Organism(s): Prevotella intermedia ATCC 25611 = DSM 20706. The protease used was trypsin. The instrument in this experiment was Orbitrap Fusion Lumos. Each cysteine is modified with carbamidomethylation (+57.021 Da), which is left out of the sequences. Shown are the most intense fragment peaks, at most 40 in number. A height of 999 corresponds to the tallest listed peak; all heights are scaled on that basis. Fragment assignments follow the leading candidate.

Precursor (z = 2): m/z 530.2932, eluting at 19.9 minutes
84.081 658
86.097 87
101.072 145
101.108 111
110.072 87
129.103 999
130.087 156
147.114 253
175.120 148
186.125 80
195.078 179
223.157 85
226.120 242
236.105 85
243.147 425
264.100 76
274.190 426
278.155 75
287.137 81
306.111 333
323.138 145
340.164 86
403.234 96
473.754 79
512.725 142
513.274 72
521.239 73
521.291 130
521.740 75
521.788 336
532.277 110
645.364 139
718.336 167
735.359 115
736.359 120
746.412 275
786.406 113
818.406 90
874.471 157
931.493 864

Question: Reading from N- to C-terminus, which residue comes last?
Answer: Arginine, R.

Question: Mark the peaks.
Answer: Imm-K-NH3 at 84.081 | Imm-L/I at 86.097 | Imm-Q at 101.072 | a1 at 101.108 | y1 at 175.120 | b2 at 186.125 | y2 at 274.190 | int(GQT) at 287.137 | y3 at 403.234 | precursor-H2O++ at 521.291 | precursor-NH3++ at 521.788 | y4 at 532.277 | y5 at 645.364 | y6 at 746.412 | b7 at 786.406 | y7 at 874.471 | y8 at 931.493

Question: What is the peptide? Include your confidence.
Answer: KGQTLQ(deam)EVR
Estimated confidence: 99%

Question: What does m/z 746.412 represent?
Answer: m/z 746.412 = y6; the last 6 residues (TLQEVR), charge 1+.

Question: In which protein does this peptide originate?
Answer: Peptidase M16 (CTM58_01135, A0A2M8TSA9), residues 394 to 402 (not unique: other genes encoding it, 12).

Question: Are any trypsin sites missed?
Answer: It contains 1, located after K1.

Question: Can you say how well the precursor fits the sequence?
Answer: Calculation gives m/z 530.2933, hence an error of -0.2 ppm.